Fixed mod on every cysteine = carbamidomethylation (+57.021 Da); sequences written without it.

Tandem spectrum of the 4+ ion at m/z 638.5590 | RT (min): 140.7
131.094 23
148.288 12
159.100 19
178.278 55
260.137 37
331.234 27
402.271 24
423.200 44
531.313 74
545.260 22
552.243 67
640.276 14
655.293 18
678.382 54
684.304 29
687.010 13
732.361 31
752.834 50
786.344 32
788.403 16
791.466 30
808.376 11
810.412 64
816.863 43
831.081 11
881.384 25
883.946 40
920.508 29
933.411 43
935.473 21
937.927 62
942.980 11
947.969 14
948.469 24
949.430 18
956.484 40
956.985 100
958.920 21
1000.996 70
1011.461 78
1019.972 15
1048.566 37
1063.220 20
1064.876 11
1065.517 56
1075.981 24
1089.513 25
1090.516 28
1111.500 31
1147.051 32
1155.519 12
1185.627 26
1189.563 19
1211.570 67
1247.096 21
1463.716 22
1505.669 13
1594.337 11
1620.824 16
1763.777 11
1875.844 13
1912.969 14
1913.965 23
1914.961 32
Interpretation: LLSAEFLEQHYDRFFSEYEK [0.99]
Molecular formula: C119H167N27O36; Monoisotopic mass: 2550.2067 Da; Precursor mass error: +0.1 ppm; Intensity explained: 73%; Cleavages seen: 16 of 19; Protein: Calcium-binding protein 39 (Cab39, Q06138); Residues: 197-216; Protein's organism: Mus musculus; Neutral mass: 2550.207 Da; Residues whose order the peaks leave open: L1-S3, Y11-D12
What each peak is: 131.094: z1+, 260.137: z2+, 331.234: c3+, 402.271: c4+, 423.200: z3+, 531.313: c5+, 545.260: z8++, 552.243: z4+, 655.293: y5+, 678.382: c6+, 684.304: z10++, 732.361: c12++, 752.834: z11++, 786.344: z6+, 791.466: c7+, 810.412: c13++, 816.863: z12++, 881.384: z13++, 883.946: c14++, 920.508: c8+, 933.411: z7+, 937.927: z14++, 949.430: y7+, 1000.996: c16++, 1011.461: z15++, 1048.566: c9+, 1065.517: c17++, 1075.981: z16++, 1089.513: z8+, 1090.516: z8+H+, 1111.500: z17++, 1147.051: c18++, 1185.627: c10+, 1211.570: c19++, 1463.716: c12+, 1505.669: z11+H+, 1875.844: z14+H+, 1913.965: c15+, 1914.961: c15+ isotope

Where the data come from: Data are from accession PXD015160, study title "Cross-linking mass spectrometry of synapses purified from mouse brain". The sample was obtained from Mus musculus. Sample conditions: material: hippocampal synaptosomes; treatment: DSSO cross-linking. The protease used was trypsin. The measurements used LTQ Orbitrap as the mass spectrometer and ETD for fragmentation.